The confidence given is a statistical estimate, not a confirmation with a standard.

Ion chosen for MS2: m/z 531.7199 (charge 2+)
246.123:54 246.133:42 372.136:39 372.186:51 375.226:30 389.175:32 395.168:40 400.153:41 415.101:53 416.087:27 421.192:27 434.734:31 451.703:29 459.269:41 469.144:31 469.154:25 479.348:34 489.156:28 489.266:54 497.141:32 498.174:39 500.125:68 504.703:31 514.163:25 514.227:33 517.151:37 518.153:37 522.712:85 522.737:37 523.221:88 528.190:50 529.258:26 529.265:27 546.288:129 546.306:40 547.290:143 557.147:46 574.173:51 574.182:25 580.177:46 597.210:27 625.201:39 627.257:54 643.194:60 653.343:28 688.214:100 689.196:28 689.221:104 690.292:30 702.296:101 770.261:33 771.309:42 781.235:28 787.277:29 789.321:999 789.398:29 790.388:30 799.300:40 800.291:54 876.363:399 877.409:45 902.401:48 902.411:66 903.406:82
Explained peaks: 246.123 [a2], 375.226 [y3], 395.168 [y6²⁺], 415.101 [internal Y(+79.97)GN], 451.703 [y7²⁺], 489.156 [a3], 489.266 [y4], 517.151 [b3], 522.712 [precursor-H2O²⁺], 529.265 [y5-NH3], 546.288 [y5], 574.173 [b4], 688.214 [b5], 770.261 [b6-NH3], 771.309 [y6-H2O], 787.277 [b6], 789.321 [y6], 902.401 [y7]
Peptide call: C(+57.02)LY(+79.97)GNVEK
Assignment confidence: 99%
Elemental formula: C42H68N11O17PS
Explained intensity: 43%
Bond coverage: 6 of 7
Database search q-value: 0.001
From protein: Heterogeneous nuclear ribonucleoprotein L (HNRNPL, P14866)
Residues: 404-411
Taxon: Homo sapiens
Neutral mass: 1061.425 Da
Cleavage: one end was not made by the enzyme
Residues the ladder does not order: E7-K8

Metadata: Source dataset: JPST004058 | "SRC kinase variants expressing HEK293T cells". Derived from Homo sapiens. Sample conditions: strain: HEK293T; material: cell lysate; extract: TiO2 phosphopeptide enrichment. Digestion: trypsin.